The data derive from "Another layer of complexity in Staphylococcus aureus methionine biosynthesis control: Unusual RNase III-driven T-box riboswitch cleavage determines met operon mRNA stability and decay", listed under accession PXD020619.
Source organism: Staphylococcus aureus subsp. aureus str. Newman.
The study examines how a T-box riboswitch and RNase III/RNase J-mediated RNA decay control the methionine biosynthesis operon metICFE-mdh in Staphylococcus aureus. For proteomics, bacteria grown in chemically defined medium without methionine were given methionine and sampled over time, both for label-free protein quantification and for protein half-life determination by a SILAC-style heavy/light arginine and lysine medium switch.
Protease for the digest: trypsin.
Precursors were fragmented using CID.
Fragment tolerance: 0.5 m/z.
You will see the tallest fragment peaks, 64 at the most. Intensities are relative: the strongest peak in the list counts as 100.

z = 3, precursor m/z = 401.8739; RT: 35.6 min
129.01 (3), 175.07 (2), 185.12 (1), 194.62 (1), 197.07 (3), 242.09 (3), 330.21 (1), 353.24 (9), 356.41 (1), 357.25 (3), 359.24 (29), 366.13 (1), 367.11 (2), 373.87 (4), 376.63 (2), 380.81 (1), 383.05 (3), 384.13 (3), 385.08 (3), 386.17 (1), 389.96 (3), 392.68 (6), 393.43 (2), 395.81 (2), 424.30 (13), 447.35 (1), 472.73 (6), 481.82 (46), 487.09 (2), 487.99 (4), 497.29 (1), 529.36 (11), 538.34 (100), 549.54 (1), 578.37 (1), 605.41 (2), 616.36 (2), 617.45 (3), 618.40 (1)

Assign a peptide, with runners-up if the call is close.
GALDTSGVDGRR
Estimated probability: 0.99

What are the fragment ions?
373.87 y7++, 424.30 y8++, 481.82 y9++, 538.34 y10++, 359.24 y10+++, 129.01 b2+, 242.09 b3+, 357.25 b4+, 529.36 y10-H2O++, 353.24 y10-H2O+++

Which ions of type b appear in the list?
b2, b3 and b4.

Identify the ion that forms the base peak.
The peak at m/z 538.34 belongs to y10++, i.e. the last 10 residues (LDTSGVDGRR), charge 2+.

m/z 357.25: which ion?
mz=357.25; ion=b4+; description=the first 4 residues (GALD), charge 1+